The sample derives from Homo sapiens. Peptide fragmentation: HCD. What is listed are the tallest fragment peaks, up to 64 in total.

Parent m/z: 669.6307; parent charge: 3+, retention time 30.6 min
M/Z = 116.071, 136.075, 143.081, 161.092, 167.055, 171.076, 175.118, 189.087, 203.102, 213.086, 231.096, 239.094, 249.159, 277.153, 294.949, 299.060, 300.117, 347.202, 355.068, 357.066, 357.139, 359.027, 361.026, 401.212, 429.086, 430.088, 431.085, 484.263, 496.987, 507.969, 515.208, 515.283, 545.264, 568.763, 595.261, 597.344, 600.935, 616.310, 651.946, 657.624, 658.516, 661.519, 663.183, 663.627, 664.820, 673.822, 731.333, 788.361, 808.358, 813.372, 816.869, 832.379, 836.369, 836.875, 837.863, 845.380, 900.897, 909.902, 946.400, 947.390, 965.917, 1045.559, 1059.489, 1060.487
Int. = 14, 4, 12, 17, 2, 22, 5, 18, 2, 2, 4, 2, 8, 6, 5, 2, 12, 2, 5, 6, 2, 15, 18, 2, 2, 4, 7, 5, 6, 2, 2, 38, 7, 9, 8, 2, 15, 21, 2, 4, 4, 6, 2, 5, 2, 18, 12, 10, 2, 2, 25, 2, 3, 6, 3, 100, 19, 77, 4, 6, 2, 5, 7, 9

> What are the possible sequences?
STEGGNDDSDFRELHTAR, probability 0.99

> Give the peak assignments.
161.092 a2; 171.076 b2-H2O; 175.118 y1; 189.087 b2; 203.102 int TE-CO; 213.086 int TE-H2O; 231.096 int TE; 300.117 b3-H2O; 347.202 y3; 357.139 b4-H2O; 484.263 y4; 515.283 y8++; 597.344 y5; 616.310 y10++; 663.627 precursor-H2O+++; 664.820 y11-H2O++; 673.822 y11++; 731.333 y12++; 788.361 y13++; 808.358 y14-NH3++; 816.869 y14++; 836.369 y15-H2O++; 836.875 y15-NH3++; 845.380 y15++; 900.897 y16-H2O++; 909.902 y16++

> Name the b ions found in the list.
b2.